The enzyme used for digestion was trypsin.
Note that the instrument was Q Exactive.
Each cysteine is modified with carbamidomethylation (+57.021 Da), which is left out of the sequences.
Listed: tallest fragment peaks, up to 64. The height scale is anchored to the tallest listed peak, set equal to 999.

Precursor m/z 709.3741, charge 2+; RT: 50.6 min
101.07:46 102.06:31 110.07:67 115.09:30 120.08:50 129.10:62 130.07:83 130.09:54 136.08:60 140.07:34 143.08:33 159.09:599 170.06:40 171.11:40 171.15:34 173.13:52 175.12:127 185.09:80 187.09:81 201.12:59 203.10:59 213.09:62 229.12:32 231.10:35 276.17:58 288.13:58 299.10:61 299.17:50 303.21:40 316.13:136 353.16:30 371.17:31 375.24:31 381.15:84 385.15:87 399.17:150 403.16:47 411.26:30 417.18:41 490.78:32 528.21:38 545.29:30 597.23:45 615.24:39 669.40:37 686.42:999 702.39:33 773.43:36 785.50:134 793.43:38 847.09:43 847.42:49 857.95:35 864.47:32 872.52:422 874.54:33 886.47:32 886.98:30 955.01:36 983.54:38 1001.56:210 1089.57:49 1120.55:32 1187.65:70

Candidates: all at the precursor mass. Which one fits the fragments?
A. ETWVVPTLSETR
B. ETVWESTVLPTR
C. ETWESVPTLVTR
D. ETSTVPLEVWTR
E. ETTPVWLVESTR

C. Count the b and y ions that match: 6 for A, 5 for B, 10 for C, 4 for D and 4 for E.

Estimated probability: 90%
Ions assigned: y6 (686.42) | W immonium (159.09) | y8 (872.52) | y9 (1001.56) | b3-H2O (399.17) | int. WE (316.13) | y7 (785.50) | y1 (175.12) | int. WES-H2O (385.15) | y10 (1187.65) | b2-H2O (213.09) | a2 (203.10) | int. VT (201.12) | int. TW (288.13) | y2 (276.17) | int. VT-CO (173.13) | int. WES (403.16) | b3 (417.18) | b5-H2O (615.24) | b4-H2O (528.21) | b2 (231.10) | y3 (375.24) | a1 (102.06) | int. VPTL (411.26)